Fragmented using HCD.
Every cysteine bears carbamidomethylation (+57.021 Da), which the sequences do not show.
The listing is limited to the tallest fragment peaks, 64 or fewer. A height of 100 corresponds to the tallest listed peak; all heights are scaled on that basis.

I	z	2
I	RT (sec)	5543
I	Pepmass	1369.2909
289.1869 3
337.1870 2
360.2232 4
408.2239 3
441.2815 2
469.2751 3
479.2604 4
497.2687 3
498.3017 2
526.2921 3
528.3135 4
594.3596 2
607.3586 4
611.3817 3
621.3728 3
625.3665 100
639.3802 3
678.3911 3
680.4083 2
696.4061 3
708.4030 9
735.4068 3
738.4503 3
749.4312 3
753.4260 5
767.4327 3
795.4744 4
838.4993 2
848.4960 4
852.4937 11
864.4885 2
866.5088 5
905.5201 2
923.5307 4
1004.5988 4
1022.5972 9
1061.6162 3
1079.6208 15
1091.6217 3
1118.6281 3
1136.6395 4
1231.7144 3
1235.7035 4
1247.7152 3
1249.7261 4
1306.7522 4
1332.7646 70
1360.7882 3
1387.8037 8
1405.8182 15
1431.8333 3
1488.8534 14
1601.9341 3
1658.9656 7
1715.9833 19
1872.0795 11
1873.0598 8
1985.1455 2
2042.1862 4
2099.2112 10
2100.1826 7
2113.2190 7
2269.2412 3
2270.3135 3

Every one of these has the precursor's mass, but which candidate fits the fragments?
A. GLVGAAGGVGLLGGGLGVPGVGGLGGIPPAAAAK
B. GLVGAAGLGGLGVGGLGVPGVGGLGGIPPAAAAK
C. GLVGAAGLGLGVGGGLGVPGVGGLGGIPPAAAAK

Selected: B, GLVGAAGLGGLGVGGLGVPGVGGLGGIPPAAAAK. Count of matched b and y ions: 23 for A, 32 for B and 29 for C.

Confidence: 0.99
Ions assigned:
625.3665: y7
1332.7646: y16
1715.9833: b22
1079.6208: b14
1405.8182: b18
1488.8534: y18
1872.0795: y23
852.4937: y10
2099.2112: y26
1022.5972: b13
1387.8037: b18-H2O
2113.2190: b27
1658.9656: b21
753.4260: b10
866.5088: b11
528.3135: y6
1136.6395: b15
1249.7261: b16
1004.5988: b13-H2O
1306.7522: b17
479.2604: int. PPAAAA
1235.7035: y15
795.4744: y9
848.4960: b11-H2O
923.5307: b12
360.2232: y4
2042.1862: y25
408.2239: int. PPAAA
738.4503: y8
621.3728: b8-H2O
696.4061: b9
1118.6281: b15-H2O
1360.7882: precursor-NH3^2+
1601.9341: y19
526.2921: b7
469.2751: b6
735.4068: b10-H2O
1431.8333: y17
678.3911: b9-H2O
639.3802: b8
1231.7144: b16-H2O
289.1869: y3
1061.6162: b14-H2O
1985.1455: y24
498.3017: a7
337.1870: int. PPAA
441.2815: a6
905.5201: b12-H2O